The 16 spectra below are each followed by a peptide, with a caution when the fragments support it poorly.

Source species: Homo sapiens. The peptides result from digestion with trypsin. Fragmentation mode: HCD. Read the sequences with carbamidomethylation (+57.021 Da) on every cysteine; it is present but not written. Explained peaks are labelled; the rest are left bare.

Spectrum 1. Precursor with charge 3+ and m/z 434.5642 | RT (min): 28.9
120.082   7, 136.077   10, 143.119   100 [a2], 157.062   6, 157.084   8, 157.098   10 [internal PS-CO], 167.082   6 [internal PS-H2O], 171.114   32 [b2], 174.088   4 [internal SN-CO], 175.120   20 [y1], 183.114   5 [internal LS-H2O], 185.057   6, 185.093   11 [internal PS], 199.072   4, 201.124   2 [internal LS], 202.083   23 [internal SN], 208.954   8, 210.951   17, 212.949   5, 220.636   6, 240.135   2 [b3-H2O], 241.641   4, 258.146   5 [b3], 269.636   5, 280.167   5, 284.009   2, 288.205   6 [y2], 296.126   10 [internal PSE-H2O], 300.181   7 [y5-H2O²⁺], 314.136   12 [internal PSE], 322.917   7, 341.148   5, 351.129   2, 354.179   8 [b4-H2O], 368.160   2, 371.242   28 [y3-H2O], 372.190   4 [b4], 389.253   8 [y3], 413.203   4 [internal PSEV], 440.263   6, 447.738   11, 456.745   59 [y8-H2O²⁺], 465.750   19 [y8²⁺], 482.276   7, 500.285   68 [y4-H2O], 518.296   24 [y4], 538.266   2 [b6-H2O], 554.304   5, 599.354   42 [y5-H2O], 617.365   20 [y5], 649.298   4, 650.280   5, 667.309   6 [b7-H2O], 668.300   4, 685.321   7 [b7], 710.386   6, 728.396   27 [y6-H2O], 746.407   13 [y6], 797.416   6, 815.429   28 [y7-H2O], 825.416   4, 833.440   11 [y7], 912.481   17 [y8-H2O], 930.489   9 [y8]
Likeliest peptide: GLSNPSEVETLR
Confidence: high
Competing matches: -

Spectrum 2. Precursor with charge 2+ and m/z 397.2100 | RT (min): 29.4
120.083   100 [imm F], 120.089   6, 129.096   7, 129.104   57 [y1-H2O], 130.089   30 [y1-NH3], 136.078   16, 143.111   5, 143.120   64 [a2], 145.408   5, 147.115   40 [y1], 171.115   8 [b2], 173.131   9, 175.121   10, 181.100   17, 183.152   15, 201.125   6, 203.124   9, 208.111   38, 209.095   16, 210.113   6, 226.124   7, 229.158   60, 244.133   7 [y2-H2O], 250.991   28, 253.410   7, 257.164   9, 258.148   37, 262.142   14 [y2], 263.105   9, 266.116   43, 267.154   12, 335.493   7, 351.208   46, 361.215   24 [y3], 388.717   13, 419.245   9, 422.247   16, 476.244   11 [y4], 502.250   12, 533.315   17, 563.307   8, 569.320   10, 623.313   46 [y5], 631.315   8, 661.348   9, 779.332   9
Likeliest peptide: AVFDVDK
Confidence: medium
Competing matches: -

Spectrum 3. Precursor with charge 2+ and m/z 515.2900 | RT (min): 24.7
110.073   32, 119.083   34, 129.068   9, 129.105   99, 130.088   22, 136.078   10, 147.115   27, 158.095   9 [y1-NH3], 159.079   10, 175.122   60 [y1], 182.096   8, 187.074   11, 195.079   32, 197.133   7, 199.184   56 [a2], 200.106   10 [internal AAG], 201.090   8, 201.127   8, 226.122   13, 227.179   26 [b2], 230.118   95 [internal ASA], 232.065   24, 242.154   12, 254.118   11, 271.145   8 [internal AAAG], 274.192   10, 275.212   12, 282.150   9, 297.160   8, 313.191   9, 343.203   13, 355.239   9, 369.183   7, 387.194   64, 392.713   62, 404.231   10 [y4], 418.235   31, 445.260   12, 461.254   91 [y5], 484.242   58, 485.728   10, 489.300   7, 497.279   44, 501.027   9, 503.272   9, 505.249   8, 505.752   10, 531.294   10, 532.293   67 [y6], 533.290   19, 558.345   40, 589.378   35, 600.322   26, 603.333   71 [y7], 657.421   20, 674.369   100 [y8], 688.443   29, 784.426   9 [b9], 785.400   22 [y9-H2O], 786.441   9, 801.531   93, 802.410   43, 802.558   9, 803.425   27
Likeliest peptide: LLQ[Deamidated]AAAGASAR
Confidence: medium
Competing matches: LLQAAAGASAR isolated at M+1, very low
Either deamidation, or the instrument picked a heavier isotope.

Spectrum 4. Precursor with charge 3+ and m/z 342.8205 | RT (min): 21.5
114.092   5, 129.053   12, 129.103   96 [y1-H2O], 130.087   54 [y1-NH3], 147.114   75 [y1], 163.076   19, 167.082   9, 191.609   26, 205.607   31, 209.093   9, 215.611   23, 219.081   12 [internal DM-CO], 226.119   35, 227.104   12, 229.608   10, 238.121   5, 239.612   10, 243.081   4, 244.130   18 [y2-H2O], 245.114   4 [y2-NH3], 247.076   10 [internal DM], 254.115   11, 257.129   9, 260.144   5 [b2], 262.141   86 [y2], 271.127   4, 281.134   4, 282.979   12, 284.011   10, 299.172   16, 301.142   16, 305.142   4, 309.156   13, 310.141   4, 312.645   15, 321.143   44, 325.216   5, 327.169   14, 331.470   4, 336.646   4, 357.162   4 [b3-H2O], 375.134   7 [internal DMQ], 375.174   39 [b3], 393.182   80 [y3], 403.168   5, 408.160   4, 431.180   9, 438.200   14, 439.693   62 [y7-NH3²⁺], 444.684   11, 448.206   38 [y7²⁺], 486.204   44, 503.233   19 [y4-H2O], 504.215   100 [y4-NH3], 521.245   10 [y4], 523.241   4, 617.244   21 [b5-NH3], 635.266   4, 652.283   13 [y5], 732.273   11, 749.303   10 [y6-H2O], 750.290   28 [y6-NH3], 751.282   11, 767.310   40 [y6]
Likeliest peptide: MKDMQMDK
Confidence: high
Competing matches: -

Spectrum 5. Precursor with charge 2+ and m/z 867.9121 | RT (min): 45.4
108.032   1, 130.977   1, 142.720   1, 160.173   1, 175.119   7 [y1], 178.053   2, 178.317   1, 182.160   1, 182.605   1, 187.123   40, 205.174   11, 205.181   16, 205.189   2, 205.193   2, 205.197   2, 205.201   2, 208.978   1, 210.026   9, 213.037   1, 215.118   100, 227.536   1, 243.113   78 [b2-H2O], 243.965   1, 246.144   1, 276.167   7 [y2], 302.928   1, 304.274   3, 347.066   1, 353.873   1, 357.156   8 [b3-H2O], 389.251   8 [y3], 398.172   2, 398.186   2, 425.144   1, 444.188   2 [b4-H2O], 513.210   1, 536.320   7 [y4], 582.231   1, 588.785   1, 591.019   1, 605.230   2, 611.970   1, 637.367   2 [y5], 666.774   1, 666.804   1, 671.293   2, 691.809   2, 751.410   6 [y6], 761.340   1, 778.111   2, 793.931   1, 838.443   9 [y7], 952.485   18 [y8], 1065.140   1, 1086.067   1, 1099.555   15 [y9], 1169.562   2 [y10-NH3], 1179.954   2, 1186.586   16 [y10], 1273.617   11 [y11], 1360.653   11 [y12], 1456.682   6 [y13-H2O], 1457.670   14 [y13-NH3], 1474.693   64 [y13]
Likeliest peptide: [Acetyl]-AFNSSSFNSNTFLTR
Confidence: high
Competing matches: -

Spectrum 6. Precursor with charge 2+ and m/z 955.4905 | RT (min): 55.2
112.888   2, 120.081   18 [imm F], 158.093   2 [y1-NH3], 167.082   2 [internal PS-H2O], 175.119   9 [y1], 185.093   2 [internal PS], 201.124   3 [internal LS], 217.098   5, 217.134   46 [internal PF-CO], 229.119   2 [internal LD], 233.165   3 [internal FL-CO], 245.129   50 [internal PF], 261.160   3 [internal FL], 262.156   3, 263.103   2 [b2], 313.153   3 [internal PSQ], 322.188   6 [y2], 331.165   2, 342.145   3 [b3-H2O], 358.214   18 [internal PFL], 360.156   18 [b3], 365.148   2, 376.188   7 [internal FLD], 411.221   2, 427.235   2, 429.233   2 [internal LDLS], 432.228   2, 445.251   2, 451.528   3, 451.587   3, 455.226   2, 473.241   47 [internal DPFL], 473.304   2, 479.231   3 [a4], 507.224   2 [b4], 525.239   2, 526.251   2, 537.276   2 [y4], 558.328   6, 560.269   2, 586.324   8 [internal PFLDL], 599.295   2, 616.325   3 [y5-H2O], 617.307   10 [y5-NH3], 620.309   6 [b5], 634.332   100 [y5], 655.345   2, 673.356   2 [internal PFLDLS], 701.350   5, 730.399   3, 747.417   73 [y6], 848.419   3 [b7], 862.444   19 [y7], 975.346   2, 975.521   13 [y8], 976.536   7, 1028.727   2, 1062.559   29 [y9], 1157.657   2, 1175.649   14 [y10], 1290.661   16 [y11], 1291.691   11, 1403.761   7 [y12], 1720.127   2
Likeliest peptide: FDPFLDLSLDIPSQFR
Confidence: high
Competing matches: -

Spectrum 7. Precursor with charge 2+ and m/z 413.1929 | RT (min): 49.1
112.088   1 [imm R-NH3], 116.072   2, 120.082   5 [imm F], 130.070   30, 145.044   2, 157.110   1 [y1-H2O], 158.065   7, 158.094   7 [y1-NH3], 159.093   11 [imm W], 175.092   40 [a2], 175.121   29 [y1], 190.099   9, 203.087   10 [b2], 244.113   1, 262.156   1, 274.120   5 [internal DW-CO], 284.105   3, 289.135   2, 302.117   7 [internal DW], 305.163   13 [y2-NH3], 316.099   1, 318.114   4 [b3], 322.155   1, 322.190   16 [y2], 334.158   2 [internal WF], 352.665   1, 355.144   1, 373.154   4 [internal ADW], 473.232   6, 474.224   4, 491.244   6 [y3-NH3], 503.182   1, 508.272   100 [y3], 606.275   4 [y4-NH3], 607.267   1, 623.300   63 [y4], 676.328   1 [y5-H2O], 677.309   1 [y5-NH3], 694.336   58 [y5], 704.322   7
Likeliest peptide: MADWFR
Confidence: high
Competing matches: -

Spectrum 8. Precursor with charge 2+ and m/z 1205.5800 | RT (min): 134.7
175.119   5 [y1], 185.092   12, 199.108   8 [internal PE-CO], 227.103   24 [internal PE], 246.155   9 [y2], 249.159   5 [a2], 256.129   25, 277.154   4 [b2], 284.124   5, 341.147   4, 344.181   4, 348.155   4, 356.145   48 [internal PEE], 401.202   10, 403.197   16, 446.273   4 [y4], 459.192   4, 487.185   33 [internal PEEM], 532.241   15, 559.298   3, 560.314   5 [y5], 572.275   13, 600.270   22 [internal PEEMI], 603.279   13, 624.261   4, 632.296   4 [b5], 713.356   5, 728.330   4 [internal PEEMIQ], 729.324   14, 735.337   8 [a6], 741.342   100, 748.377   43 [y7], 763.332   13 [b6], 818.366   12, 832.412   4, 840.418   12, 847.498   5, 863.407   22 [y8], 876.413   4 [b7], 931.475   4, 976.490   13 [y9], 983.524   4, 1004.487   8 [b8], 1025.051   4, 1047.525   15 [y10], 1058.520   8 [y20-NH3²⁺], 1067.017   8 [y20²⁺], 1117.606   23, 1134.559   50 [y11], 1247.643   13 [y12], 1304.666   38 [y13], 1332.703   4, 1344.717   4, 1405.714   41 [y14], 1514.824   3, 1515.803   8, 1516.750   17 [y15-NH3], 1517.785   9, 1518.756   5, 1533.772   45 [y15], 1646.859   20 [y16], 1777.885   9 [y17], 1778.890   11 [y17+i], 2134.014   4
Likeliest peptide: IYPEEMIQTGISAIDGMNSIAR isolated at M+1
Confidence: fairly high
Competing matches: -

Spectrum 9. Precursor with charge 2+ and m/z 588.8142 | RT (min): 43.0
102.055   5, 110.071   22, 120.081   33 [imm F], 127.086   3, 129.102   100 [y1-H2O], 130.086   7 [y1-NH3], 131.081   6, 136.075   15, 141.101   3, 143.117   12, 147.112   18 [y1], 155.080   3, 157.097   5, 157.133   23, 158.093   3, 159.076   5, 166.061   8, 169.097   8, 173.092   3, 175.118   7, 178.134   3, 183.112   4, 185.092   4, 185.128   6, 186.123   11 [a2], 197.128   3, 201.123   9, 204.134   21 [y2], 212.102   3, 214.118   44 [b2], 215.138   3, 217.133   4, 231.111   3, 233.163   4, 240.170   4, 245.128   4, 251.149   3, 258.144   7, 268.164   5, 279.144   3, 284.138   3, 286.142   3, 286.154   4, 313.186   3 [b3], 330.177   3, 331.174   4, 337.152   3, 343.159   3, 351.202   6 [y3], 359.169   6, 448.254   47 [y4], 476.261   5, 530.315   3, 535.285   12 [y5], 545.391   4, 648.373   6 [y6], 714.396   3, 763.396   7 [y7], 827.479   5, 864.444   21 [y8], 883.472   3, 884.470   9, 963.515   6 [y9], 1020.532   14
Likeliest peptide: [Carbamyl]-VAVTDLSPFGK
Confidence: high
Competing matches: -

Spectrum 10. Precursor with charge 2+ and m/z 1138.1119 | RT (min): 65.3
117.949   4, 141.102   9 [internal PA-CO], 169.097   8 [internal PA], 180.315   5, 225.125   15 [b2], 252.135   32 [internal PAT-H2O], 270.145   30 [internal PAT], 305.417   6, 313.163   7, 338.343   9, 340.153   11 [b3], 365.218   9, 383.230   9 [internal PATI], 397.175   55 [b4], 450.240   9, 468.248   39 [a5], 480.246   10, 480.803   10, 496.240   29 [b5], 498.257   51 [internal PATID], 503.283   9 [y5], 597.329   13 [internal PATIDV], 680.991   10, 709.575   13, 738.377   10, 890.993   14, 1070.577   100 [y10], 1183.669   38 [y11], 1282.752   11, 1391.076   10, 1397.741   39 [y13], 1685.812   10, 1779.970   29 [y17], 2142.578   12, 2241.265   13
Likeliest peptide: [Gln->pyro-Glu]-QLDGVPATIDVLPEIVEAVEGK
Confidence: fairly high
Competing matches: -

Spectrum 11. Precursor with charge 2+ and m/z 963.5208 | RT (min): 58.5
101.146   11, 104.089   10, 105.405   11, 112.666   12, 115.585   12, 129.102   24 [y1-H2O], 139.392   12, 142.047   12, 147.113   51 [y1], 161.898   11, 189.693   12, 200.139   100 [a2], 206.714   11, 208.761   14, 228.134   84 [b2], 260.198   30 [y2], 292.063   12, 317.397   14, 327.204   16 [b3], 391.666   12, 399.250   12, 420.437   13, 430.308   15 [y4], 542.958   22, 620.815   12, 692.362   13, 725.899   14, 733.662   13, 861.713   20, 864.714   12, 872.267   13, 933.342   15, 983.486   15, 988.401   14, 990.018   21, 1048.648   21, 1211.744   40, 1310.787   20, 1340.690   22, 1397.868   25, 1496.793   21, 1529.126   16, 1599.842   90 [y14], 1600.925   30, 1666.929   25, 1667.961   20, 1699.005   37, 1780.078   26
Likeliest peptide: NLVDSSVYFRSVEGLLK
Confidence: fairly high
Competing matches: -

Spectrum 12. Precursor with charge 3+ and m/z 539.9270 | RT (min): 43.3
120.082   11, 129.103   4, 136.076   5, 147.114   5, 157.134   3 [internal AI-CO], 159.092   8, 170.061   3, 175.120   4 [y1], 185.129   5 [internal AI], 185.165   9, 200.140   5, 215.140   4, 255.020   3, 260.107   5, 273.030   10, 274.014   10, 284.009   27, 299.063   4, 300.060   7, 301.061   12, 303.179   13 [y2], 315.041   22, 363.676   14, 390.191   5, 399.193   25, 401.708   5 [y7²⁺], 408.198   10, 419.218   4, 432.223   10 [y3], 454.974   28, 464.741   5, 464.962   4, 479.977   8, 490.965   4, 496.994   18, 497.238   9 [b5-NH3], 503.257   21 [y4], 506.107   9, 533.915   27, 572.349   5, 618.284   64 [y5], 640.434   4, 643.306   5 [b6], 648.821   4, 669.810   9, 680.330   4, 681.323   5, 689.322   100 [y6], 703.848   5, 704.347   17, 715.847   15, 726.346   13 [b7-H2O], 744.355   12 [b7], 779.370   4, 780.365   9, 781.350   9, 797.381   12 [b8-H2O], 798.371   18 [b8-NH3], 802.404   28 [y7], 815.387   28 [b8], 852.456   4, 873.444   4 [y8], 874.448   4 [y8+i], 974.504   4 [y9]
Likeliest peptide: QASNLETAIADAEQR isolated at M+1
Confidence: fairly high
Competing matches: -

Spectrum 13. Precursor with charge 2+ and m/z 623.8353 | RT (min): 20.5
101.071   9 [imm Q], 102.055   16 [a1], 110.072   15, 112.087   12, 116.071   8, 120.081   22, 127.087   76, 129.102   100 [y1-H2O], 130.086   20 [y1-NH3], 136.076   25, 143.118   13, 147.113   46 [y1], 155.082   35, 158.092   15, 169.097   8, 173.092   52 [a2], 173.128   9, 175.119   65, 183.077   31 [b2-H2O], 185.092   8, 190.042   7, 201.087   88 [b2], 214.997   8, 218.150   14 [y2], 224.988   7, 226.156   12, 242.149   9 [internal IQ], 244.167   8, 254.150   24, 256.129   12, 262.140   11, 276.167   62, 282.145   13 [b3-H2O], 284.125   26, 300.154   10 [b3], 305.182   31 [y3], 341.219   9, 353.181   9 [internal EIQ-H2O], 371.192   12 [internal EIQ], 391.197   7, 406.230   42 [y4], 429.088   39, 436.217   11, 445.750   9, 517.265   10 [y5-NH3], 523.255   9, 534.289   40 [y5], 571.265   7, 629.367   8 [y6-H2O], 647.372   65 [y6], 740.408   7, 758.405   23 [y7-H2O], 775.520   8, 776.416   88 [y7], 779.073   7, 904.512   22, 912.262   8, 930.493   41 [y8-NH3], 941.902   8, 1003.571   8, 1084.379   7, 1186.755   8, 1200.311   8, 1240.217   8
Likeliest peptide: EAVK[Carbamyl]EIQTSAK
Confidence: fairly high
Competing matches: [Carbamyl]-EAVKEIQTSAK, very low
Localization is not certain.

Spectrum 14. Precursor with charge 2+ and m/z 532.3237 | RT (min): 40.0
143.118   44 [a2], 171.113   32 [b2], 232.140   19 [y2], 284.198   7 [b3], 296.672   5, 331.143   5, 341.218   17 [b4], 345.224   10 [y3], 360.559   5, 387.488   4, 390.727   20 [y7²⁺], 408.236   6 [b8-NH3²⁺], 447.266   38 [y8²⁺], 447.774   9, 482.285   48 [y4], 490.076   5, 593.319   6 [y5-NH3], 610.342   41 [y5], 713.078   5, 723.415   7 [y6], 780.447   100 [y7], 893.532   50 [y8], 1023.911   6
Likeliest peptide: GLLGLQHLGR
Confidence: high
Competing matches: -

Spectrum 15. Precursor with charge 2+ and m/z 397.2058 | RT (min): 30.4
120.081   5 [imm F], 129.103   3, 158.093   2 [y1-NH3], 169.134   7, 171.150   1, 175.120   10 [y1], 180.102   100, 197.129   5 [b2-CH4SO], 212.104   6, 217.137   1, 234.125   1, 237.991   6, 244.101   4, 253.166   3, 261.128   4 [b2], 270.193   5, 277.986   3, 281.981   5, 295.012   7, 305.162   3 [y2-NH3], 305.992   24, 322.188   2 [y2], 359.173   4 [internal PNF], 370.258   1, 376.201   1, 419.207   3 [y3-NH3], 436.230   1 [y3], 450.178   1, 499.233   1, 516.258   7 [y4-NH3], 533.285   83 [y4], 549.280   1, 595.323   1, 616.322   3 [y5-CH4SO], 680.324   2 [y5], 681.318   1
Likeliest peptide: IM[Oxidation]PNFR
Confidence: high
Competing matches: -

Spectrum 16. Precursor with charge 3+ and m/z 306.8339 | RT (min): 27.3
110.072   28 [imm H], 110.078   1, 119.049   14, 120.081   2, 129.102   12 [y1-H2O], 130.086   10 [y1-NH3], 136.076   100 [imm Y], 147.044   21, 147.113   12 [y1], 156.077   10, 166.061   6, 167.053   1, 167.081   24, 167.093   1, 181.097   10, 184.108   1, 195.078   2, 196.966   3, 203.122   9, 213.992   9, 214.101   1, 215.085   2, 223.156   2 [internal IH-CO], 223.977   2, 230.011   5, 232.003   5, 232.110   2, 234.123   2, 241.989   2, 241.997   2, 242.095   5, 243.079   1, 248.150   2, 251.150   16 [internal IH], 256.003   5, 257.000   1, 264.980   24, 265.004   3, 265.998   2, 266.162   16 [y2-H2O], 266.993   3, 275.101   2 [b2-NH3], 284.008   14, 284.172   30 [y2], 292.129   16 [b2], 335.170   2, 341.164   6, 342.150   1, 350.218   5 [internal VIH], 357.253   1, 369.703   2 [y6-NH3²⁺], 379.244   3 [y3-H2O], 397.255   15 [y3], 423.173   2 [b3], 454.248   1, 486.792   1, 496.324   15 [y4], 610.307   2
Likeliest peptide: YQMVIHK
Confidence: high
Competing matches: -